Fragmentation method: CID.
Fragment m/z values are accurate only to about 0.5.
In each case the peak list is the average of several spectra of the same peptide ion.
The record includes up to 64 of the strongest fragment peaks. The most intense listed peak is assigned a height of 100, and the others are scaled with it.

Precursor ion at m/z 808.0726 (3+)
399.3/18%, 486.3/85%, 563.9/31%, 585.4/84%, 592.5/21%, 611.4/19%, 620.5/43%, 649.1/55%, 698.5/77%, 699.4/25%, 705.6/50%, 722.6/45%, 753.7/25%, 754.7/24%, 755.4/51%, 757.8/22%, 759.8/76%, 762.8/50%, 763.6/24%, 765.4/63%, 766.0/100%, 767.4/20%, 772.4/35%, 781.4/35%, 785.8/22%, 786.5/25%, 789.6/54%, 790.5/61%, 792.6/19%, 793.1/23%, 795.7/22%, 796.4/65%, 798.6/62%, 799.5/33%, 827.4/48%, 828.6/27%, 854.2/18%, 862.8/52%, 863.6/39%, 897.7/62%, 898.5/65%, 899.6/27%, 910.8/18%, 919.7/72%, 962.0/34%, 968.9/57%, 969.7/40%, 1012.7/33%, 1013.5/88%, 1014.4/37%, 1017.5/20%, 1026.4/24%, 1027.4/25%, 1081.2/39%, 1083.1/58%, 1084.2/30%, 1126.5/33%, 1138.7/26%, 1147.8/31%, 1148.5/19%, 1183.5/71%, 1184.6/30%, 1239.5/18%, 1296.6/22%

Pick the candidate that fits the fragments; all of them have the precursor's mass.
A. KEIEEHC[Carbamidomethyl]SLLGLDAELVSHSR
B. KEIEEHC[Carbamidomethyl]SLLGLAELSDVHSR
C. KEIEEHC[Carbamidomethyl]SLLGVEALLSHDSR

A
Count the b and y ions that match: 29 for A, 20 for B and 24 for C.

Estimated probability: 0.99
Peak assignments: 1013.5 y9 or b8; 486.3 y4; 585.4 y5; 698.5 y6; 919.7 b16++; 1183.5 y11; 898.5 y8; 798.6 b14++; 897.7 y16++; 1083.1 y19++; 968.9 b17++; 649.1 y12++ or b11++; 862.8 b15++; 762.8 b13++; 705.6 y13++ or b12++; 827.4 y7; 722.6 y19+++; 620.5 b10++; 1081.2 b19++; 962.0 y17++; 1012.7 b18++; 1126.5 b9 or y10; 1147.8 y20++; 563.9 y10++ or b9++; 1184.6 y11 iso1; 899.6 y8 iso1; 828.6 y7 iso1; 1138.7 y20-H2O++; 699.4 y6 iso1; 1026.4 y18++; 1296.6 b11 or y12; 592.5 y11++; 1017.5 y18-H2O++; 611.4 b5-H2O or b10-H2O++; 1239.5 b10; 854.2 b15-H2O++; 399.3 y3